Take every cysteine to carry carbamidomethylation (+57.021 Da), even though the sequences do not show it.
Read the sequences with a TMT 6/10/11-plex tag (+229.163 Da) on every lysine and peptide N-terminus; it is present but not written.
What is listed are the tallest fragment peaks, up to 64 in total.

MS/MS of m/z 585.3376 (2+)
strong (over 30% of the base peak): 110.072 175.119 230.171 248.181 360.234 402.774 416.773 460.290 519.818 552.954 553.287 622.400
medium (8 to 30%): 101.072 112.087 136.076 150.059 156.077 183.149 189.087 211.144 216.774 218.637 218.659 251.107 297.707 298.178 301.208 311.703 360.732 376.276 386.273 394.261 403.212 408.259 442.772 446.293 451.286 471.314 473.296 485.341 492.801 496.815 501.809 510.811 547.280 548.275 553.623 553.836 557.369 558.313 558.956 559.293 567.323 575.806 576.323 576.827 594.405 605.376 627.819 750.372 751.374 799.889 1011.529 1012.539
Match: RVHPISTM (prob. 0.99)
PTMs: only the fixed ones; Chemical formula: C48[13C]4H89N14[15N]O13S; Error: +1.4 ppm; Explained intensity: 37%; Backbone bonds with an ion: 7 of 7; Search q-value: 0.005; Termini: one end was not made by the enzyme; Order not fixed by the main ion series: none
Annotated peaks: 150.059 y1+ +M, 251.107 y2+ +T, 548.275 y5+ +PIS, 386.273 b1+ +R, 485.341 b2+ +V, 622.400 b3+ +H, 360.234 b4++ +P, 416.773 b5++ +I, 460.290 b6++ +S, 510.811 b7++ +T, 605.376 b3-NH3+, 408.259 b5-NH3++, 451.286 b6-H2O++, 501.809 b7-H2O++, 594.405 a3+, 576.827 parent-NH3++, 298.178 int. PIS, 110.072 immonium H, 112.087 immonium R-NH3, 230.171 intact tag

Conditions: The sample originates from Rattus norvegicus. Conditions of this sample: material: adenohypophysis; multiplexed conditions: negative control and GnRH (gonadorelin) treated. enzyme=trypsin. These are HCD spectra acquired on Q Exactive HF.